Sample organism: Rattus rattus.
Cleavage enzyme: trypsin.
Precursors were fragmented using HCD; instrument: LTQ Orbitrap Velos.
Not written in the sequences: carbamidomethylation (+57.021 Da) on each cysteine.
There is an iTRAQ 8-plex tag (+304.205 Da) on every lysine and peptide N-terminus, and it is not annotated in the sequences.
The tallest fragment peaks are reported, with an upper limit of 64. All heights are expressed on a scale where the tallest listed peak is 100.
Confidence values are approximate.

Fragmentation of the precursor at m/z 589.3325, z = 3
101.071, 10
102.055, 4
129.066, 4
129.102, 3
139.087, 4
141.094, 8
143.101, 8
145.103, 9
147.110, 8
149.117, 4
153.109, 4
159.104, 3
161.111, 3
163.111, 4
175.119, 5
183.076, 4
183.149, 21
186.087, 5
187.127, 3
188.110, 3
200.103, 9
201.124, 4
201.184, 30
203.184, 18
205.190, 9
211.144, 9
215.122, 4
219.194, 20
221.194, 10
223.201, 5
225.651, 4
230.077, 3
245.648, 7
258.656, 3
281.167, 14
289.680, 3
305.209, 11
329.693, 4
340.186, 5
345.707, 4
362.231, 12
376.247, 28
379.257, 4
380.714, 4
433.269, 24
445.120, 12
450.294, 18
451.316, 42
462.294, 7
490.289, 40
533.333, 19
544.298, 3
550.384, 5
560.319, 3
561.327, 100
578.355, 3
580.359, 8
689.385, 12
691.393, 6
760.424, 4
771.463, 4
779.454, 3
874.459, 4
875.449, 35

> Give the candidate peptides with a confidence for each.
AGQPLESDNVK
Conf.: almost certain, 99%
Could also be: none found

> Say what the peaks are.
m/z 451.316: y1
m/z 550.384: y2
m/z 779.454: y4
m/z 376.247: b1
m/z 433.269: b2
m/z 561.327: b3
m/z 771.463: b5
m/z 544.298: b3-NH3
m/z 533.333: a3
m/z 340.186: int. PLE
m/z 101.071: imm Q
m/z 102.055: imm E
m/z 305.209: tag ion

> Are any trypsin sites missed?
Missed cleavages: none.

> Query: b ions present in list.
b1, b2, b3 and b5.

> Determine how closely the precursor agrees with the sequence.
Theoretical m/z = 589.3350, thus error = -4.2 ppm.

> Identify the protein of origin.
TBC1 domain family member 24 (Tbc1d24, A0A0G2K5B0, Rattus norvegicus), residues 256 to 266.